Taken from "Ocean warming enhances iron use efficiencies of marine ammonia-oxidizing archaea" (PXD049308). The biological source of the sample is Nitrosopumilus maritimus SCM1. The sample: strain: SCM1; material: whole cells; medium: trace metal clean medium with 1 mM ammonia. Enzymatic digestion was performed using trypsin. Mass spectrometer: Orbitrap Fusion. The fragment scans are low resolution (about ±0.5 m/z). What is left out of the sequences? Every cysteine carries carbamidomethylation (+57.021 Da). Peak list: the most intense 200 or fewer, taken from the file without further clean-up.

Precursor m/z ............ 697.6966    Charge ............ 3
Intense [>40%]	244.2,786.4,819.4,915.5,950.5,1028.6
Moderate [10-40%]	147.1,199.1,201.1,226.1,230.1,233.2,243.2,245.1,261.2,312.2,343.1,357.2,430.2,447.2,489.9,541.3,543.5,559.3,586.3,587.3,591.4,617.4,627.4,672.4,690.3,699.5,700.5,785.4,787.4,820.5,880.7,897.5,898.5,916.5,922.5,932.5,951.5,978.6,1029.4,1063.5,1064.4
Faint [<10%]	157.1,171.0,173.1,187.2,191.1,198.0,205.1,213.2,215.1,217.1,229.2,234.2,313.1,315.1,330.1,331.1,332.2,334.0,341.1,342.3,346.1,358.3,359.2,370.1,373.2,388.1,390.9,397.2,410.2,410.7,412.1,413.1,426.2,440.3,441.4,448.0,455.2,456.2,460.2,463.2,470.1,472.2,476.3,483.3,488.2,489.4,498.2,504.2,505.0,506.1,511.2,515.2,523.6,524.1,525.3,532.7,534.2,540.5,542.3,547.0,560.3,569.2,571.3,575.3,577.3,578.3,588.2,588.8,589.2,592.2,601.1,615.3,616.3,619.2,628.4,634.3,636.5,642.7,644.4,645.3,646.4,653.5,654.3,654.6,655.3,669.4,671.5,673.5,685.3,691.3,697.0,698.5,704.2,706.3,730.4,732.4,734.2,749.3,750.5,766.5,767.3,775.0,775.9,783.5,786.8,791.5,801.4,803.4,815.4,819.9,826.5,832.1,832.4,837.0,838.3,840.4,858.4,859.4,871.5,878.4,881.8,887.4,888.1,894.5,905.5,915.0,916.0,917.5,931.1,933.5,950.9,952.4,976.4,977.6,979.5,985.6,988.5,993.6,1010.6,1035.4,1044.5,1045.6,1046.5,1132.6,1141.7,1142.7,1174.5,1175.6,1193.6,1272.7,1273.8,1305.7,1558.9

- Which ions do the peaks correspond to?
  * 147.1 = y1
* 226.1 = y2-H2O
* 233.2 = a2
* 243.2 = b2-H2O
* 244.2 = y2
* 261.2 = b2
* 332.2 = b3
* 357.2 = y3
* 447.2 = b4
* 472.2 = y4
* 534.2 = b5
* 586.3 = y5
* 587.3 = y5 isotope
* 591.4 = b6
* 592.2 = b6 isotope
* 644.4 = b12-H2O++
* 672.4 = b7-H2O
* 673.5 = b7-H2O isotope
* 690.3 = b7
* 691.3 = b7 isotope
* 786.4 = y7
* 801.4 = b8-H2O or b15-H2O++
* 819.4 = b8
* 880.7 = y16++
* 897.5 = y8-H2O
* 915.5 = y8
* 916.0 = y17++
* 932.5 = b9-H2O
* 933.5 = b9-H2O isotope
* 950.5 = b9
* 1028.6 = y9
* 1063.5 = b10
* 1064.4 = b10 isotope
* 1141.7 = y10
* 1142.7 = y10 isotope
* 1272.7 = y11
* 1273.8 = y11 isotope
* 1305.7 = b12

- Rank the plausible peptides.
  LFADSGVEMILESINDIPK
Confidence: 0.99
Other contenders: none

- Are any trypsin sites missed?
  None.

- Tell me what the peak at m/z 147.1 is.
  The peak at m/z 147.1 is y1: the last residue (K), charge 1+.

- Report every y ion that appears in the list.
  y1, y2, y3, y4, y5, y7, y8, y9, y10, y11, y16 and y17.

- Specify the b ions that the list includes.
  b2, b3, b4, b5, b6, b7, b8, b9, b10 and b12.